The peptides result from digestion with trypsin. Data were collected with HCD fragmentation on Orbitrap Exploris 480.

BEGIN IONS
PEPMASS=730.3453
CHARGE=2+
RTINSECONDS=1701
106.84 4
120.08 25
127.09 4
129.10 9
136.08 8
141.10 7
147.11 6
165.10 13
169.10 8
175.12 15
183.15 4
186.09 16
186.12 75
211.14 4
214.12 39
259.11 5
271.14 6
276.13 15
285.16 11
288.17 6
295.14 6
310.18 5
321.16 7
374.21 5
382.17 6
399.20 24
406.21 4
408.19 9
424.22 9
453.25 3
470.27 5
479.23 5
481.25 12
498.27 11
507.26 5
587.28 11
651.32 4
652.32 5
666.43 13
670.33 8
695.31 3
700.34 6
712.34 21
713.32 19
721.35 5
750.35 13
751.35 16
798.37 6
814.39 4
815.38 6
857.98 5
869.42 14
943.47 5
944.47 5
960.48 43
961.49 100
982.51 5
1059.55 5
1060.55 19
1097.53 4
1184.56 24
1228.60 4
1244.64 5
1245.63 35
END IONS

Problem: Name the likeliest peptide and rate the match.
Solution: FQSDIAQYTGMAK
Confidence: 0.90
Alternative assignments: none found

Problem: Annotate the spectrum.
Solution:
120.08	immonium F
1184.56	y11
276.13	b2
869.42	y8
129.10	y1-H2O
136.08	immonium Y
670.33	y6
147.11	y1
798.37	y7
652.32	y6-H2O
982.51	y9
259.11	b2-NH3
507.26	y5
406.21	y4
1097.53	y10

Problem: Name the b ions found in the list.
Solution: b2.